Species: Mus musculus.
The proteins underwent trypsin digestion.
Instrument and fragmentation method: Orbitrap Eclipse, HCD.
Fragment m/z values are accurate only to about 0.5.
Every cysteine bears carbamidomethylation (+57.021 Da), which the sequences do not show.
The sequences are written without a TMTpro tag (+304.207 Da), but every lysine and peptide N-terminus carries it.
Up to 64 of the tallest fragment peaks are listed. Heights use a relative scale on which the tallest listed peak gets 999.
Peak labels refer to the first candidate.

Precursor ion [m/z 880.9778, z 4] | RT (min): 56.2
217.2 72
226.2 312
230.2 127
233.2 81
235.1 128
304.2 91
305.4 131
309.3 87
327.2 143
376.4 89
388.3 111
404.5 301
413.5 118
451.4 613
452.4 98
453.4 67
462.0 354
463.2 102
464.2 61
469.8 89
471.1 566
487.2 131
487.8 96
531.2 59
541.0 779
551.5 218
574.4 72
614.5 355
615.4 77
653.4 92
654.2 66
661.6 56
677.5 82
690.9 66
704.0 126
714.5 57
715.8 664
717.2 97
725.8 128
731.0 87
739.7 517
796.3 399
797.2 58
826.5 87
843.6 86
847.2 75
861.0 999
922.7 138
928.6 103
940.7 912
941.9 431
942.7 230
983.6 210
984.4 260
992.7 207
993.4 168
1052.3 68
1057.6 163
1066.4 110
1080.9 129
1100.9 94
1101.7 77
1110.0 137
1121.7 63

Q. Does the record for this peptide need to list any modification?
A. Yes - oxidation on M15.

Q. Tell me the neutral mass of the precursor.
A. Evaluating 4 × (m/z − 1.00728) gives 3519.882 Da.

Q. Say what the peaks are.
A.
mz,ion
376.4,a(1)
404.5,b(1)
451.4,y(1)
452.4,y(1) isotope
471.1,y(5) 2+
541.0,b(4) 2+
551.5,b(2)
614.5,y(2)
615.4,y(2) isotope
704.0,b(7) 2+
739.7,b(8) 2+
796.3,b(9) 2+
843.6,y(4)
861.0,b(10) 2+
922.7,y(5)-H2O
940.7,y(5)
992.7,b(12) 2+
1066.4,b(13) 2+
1080.9,b(4)
1100.9,b(14)-H2O 2+
1110.0,b(14) 2+

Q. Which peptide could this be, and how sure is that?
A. VFPKPQTALEYTFSM[Oxidation]SEPQTYK [0.99]

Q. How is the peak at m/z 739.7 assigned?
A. Ion b(8) 2+ is the peak at m/z 739.7: the first 8 residues (VFPKPQTA), charge 2+.

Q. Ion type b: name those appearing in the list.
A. b1, b2, b4, b7, b8, b9, b10, b12, b13 and b14.

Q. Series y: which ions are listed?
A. y1, y2, y4 and y5.